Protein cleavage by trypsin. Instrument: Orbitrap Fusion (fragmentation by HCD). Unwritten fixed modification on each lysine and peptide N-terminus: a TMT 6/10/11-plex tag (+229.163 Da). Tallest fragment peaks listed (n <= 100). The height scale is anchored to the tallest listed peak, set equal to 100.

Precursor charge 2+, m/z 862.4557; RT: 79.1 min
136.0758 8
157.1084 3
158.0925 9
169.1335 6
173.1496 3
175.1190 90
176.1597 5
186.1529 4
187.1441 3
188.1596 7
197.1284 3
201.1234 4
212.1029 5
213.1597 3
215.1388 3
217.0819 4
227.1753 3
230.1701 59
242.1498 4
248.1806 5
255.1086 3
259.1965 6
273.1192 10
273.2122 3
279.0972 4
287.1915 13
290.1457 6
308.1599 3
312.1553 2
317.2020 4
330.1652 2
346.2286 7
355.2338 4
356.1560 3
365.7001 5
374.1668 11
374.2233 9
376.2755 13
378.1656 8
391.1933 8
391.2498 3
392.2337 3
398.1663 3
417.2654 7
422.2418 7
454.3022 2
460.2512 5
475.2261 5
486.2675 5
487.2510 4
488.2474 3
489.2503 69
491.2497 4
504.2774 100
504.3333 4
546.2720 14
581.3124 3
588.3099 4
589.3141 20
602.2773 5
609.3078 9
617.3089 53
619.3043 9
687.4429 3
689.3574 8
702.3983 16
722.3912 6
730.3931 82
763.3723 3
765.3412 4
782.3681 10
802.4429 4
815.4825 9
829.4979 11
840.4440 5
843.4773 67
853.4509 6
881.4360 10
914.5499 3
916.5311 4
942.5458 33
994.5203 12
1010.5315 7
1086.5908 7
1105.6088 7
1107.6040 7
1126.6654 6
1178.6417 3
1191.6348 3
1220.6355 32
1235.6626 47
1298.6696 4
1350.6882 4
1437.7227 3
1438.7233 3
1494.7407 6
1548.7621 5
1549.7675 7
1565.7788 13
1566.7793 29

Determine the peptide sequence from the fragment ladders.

The precursor at m/z 862.4557 with charge 2+ has a neutral mass of 1722.897 Da.

y series, read from the C-terminus, beginning at water plus a proton (19.018):
y1 175.1190: +156.1012 = R
y2 290.1457: +115.0267 = D
y3 391.1933: +101.0476 = T
y4 504.2774: +113.0841 = L/I
y5 619.3043: +115.0269 = D
y6 782.3681: +163.0638 = Y
y7 881.4360: +99.0679 = V
y8 994.5203: +113.0843 = L/I
y9 1107.6040: +113.0837 = L/I
y10 1178.6417: +71.0377 = A
y11 1235.6626: +57.0209 = G
y12 1350.6882: +115.0256 = D
y13 1437.7227: +87.0345 = S
From the last y ion up to MH+: 286.18 = G with the terminal +229.16

From a start of one proton (1.007), the b ions read from the N-terminal end:
b1 287.1915: +286.1842 = G with the terminal +229.16
b2 374.2233: +87.0318 = S
b3 489.2503: +115.0270 = D
b4 546.2720: +57.0217 = G
b5 617.3089: +71.0369 = A
b6 730.3931: +113.0842 = L/I
b7 843.4773: +113.0842 = L/I
b8 942.5458: +99.0685 = V
b9 1105.6088: +163.0630 = Y
b10 1220.6355: +115.0267 = D

The match is GSDGALLVYDITDR (calculated mass 1722.899 Da). These steps cannot tell L from I.

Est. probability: 0.99
Fragment annotation:
ion	m/z
immonium Y	136.0758
y1-H2O	157.1084
y1-NH3	158.0925
y1	175.1190
internal-IT-CO	187.1441
internal-IT-H2O	197.1284
internal-LV	213.1597
internal-IT	215.1388
internal-TD	217.0819
internal-LL	227.1753
cleaved tag	230.1701
internal-GAL	242.1498
a1	259.1965
y2-NH3	273.1192
internal-YD	279.0972
b1	287.1915
y2	290.1457
internal-DIT-H2O	312.1553
internal-DIT	330.1652
a2	346.2286
internal-GALL	355.2338
y3-NH3	374.1668
b2	374.2233
internal-VYD	378.1656
y3	391.1933
y4-H2O	486.2675
y4-NH3	487.2510
b3	489.2503
internal-LVYD	491.2497
y4	504.2774
b4	546.2720
y10-NH3^2	581.3124
a5	589.3141
y5-NH3	602.2773
b5	617.3089
y5	619.3043
a6	702.3983
b6	730.3931
y6-NH3	765.3412
y6	782.3681
a7	815.4825
b7	843.4773
prec-H2O^2	853.4509
y7	881.4360
a8	914.5499
b8	942.5458
y8	994.5203
b9	1105.6088
y9	1107.6040
y10	1178.6417
b10	1220.6355
y11	1235.6626
y12	1350.6882
y13	1437.7227
y13 M+1	1438.7233